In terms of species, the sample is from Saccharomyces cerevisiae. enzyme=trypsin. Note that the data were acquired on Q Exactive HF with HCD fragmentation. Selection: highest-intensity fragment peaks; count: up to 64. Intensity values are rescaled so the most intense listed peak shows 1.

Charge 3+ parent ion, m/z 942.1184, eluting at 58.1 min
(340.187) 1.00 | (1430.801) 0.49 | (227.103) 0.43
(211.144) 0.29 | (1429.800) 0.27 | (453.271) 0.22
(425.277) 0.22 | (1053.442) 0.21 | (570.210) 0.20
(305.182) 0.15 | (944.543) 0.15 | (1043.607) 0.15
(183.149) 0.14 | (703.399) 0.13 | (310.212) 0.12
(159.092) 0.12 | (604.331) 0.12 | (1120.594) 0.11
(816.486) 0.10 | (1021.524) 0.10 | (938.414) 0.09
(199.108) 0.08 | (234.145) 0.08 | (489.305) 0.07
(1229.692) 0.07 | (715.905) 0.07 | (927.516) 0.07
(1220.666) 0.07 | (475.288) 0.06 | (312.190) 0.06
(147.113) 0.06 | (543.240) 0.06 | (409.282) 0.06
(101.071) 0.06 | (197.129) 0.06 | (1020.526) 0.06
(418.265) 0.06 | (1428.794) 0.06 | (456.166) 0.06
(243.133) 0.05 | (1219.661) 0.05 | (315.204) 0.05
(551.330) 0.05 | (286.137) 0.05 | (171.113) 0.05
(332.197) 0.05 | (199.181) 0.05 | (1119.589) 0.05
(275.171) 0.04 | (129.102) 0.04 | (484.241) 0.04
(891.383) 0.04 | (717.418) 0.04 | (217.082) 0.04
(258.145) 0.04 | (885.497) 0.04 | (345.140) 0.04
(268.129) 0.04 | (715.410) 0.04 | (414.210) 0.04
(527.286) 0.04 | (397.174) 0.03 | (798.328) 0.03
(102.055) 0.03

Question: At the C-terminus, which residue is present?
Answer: The residue is lysine (K).

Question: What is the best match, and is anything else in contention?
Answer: SC(+57.02)AHNPTGLDPTSEQWVQIVDAIASK [good, 90%]

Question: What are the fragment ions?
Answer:
| m/z | ion |
|---|---|
| 1053.44 | b10 |
| 570.21 | b5 |
| 305.18 | y3 |
| 944.54 | y9 |
| 1043.61 | y10 |
| 703.40 | y7 |
| 159.09 | immonium W |
| 604.33 | y6 |
| 816.49 | y8 |
| 938.41 | b9 |
| 234.15 | y2 |
| 489.31 | y5 |
| 1229.69 | y11 |
| 927.52 | y9-NH3 |
| 147.11 | y1 |
| 543.24 | internal PTSEQ |
| 101.07 | immonium Q |
| 1020.53 | y19-NH3++ |
| 418.27 | y4 |
| 456.17 | b4 |
| 129.10 | y1-H2O |
| 484.24 | internal PTGLD |
| 891.38 | b16++ |
| 345.14 | internal SEQ |
| 102.06 | immonium E |

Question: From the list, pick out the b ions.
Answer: b4, b5, b9, b10 and b16.

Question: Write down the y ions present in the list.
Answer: y1, y2, y3, y4, y5, y6, y7, y8, y9, y10 and y11.

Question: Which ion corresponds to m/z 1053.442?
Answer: The ion at m/z 1053.442 is b10, corresponding to the first 10 residues (SCAHNPTGLD), charge 1+.